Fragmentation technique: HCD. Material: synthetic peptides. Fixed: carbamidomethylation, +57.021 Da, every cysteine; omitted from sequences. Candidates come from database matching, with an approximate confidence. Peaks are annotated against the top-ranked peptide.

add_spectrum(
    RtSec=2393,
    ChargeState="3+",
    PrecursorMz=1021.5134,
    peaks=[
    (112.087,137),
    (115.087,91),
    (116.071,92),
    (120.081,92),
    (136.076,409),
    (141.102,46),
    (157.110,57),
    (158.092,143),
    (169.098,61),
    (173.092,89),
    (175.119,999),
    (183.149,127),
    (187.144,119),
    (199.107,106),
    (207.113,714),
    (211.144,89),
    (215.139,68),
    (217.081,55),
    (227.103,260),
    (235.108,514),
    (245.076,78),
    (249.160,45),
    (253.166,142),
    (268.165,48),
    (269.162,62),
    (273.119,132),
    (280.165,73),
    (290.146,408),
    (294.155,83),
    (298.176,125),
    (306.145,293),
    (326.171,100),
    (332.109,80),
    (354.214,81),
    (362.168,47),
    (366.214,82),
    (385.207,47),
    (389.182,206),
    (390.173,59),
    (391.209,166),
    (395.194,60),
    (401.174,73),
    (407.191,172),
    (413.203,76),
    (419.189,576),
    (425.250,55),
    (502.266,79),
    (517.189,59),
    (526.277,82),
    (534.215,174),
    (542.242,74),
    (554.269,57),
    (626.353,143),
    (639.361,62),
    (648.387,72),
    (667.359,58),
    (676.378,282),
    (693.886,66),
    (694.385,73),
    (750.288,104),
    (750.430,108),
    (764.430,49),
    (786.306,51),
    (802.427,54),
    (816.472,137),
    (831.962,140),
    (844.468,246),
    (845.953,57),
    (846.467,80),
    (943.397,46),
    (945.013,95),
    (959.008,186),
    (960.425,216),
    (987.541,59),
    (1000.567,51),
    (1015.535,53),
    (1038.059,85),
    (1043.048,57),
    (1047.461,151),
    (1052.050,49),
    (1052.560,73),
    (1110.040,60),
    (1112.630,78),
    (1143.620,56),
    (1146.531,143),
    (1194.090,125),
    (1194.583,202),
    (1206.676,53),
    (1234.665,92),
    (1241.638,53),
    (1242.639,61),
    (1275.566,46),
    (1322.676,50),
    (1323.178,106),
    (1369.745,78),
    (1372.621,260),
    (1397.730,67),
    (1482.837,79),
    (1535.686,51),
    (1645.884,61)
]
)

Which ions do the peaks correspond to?
y1 = 175.119; y2 = 290.146; y3 = 419.189; y4 = 534.215; y6 = 750.288; y8 = 960.425; y9 = 1047.461; y10 = 1146.531; y11 = 1275.566; y12 = 1372.621; y13 = 1535.686; y19^2+ = 1110.040; y21^2+ = 1194.090; b2 = 235.108; b3 = 306.145; b4 = 407.191; b6 = 676.378; b8 = 844.468; b12^2+ = 626.353; b14^2+ = 764.430; b15^2+ = 845.953; b17^2+ = 959.008; b19^2+ = 1052.050; b24^2+ = 1322.676; y1-H2O = 157.110; y1-NH3 = 158.092; y2-NH3 = 273.119; y3-H2O = 401.174; y4-NH3 = 517.189; y8-NH3 = 943.397; b4-H2O = 389.182; b5-H2O = 502.266; b12-NH3 = 1234.665; b13-NH3 = 1397.730; b19-H2O^2+ = 1043.048; a2 = 207.113; a6 = 648.387; a8 = 816.472; internal PA-CO = 141.102; internal PA = 169.098; internal AT = 173.092; internal PL-CO = 183.149; internal TL-CO = 187.144; internal PE-CO = 199.107; internal PL = 211.144; internal TL = 215.139; internal SE = 217.081; internal PE = 227.103; internal ED = 245.076; internal SPL-H2O = 280.165; internal SPL = 298.176; internal PEV = 326.171; internal SED = 332.109; internal SPLS = 385.207; internal PEVS = 413.203; internal PLSED = 542.242; imm. R-NH3 = 112.087; imm. F = 120.081; imm. Y = 136.076; b19^2+ iso1 = 1052.560; y21^2+ iso1 = 1194.583; b24^2+ iso1 = 1323.178

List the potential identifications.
{"SFATLRPAPPGRYLYPEVSPLSEDEDR": 0.99}

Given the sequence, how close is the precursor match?
m/z calculated: 1021.5121. Resulting error: +1.3 ppm.